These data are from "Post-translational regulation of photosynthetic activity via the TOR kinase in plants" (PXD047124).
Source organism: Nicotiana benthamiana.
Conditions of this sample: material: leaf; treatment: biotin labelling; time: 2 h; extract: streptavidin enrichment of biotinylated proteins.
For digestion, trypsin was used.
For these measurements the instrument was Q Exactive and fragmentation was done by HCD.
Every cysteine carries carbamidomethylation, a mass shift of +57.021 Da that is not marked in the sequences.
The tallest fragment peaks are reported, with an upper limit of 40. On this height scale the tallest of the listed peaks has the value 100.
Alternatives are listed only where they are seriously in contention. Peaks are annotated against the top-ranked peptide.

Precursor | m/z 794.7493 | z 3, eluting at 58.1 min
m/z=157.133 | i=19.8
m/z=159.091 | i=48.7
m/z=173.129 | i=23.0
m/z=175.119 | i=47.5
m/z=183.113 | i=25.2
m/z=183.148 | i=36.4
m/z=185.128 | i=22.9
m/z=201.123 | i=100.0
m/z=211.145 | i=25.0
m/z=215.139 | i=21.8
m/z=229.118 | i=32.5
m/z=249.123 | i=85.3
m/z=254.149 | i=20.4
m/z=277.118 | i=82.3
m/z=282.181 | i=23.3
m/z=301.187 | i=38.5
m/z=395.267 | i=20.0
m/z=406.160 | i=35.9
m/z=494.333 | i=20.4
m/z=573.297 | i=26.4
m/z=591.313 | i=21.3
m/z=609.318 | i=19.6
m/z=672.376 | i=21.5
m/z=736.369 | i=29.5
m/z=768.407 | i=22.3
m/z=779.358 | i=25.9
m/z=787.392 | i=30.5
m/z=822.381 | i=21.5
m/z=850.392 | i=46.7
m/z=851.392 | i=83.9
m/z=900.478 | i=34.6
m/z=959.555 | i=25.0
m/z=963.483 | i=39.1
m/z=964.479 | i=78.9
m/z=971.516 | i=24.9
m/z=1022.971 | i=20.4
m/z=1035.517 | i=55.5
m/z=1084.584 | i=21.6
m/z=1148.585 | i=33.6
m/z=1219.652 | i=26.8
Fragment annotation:
ion	m/z
y6	736.369
y7	851.392
y8	964.479
y9	1035.517
y10	1148.585
y11	1219.652
b2	277.118
b3	406.160
b6	779.358
b7	850.392
b8	963.483
y7-CH4SO	787.392
y8-CH4SO	900.478
y9-CH4SO	971.516
a2	249.123
int(LA-CO)	157.133
int(VT-CO)	173.129
int(VT-H2O)	183.113
int(PL-CO)	183.148
int(LA)	185.128
int(VT)	201.123
int(PL)	211.145
int(LD)	229.118
int(PLA)	282.181
int(PLAL)	395.267
int(PLALV)	494.333
Best candidate: FEEYPLALVTALALDNM[Oxidation]QSIK [secure, 99%]
Formula: C108H172N24O34S; Precursor mass error: +3.0 ppm; Matched intensity: 74%; Bond coverage: 11 of 20; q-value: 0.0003; Precursor neutral mass: 2381.226 Da; Order not shown by the fragments: F1-E2, Y4-L6, V9-T10, N16-K21